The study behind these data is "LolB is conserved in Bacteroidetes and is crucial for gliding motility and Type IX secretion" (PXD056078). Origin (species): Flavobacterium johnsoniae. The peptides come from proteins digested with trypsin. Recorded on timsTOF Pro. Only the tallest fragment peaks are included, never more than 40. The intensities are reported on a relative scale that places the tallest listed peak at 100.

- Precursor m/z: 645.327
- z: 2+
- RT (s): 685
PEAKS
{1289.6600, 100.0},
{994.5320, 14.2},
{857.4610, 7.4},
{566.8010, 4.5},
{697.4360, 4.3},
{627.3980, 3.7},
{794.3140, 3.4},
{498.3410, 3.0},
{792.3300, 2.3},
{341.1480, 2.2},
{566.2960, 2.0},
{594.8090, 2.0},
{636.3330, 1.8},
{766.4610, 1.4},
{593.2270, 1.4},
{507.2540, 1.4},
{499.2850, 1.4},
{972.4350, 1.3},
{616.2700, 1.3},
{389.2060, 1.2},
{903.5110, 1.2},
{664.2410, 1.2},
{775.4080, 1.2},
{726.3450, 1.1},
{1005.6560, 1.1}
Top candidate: TGHHC[Carbamidomethyl]AQPILR (0.99)
Mods: carbamidomethylation on C5
Chemical formula: C54H88N20O15S
Calculated monoisotopic mass: 1288.6459 Da
Intensity explained: 83%
Cleavages seen: 6 of 10
Ion assignments: precursor at 1289.6600; y8 at 994.5320; y7 at 857.4610; y6 at 697.4360; y4 at 498.3410; b7 at 792.3300; y9 2+ at 566.2960; y10 2+ at 594.8090; precursor-H2O 2+ at 636.3330; b5 at 593.2270